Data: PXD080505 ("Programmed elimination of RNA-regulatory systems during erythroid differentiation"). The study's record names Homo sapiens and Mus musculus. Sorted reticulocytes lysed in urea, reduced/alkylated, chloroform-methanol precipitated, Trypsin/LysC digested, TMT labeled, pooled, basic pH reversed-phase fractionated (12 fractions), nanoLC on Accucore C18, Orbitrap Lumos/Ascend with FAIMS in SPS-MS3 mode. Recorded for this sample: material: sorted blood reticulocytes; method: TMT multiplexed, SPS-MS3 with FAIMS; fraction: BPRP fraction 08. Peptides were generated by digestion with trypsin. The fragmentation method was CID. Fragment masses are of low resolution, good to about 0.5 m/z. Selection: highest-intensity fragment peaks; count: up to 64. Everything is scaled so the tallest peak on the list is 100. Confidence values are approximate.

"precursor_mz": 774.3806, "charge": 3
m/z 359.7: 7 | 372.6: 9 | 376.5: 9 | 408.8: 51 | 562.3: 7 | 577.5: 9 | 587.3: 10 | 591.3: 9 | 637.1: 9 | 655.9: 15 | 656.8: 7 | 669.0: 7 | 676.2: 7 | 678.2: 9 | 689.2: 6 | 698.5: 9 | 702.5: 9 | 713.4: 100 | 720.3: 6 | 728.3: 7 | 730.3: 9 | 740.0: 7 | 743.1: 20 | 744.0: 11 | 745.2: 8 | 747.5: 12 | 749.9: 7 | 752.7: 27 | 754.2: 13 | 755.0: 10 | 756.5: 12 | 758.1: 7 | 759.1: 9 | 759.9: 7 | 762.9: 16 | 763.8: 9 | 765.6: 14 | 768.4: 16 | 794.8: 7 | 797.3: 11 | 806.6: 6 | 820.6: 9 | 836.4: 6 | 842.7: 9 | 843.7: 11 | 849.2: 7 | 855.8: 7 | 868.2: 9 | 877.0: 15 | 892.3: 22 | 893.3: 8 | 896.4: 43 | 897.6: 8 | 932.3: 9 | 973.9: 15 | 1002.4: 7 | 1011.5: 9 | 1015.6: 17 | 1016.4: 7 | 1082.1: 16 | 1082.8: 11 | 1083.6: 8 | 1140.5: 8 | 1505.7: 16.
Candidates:
- (+229.16)-FARPDSMFEDQMVYTVR (0.99)
Elemental formula: C100[13C]4H158N25[15N]O30S2 | Monoisotopic mass: 2320.1183 Da | Precursor error: +0.7 ppm | Neutral mass: 2320.120 Da | Specificity: one end was not made by the enzyme
Peak annotations: 408.8 [b(5) 2+]; 587.3 [b(3)-NH3]; 591.3 [b(8) 2+]; 637.1 [y(5)]; 655.9 [b(9) 2+]; 713.4 [b(10) 2+]; 768.4 [y(6)]; 842.7 [b(12) 2+]; 892.3 [b(13) 2+]; 896.4 [y(7)]; 973.9 [b(14) 2+]; 1011.5 [y(8)]; 1015.6 [b(15)-H2O 2+]; 1140.5 [y(9)]; 1505.7 [y(12)]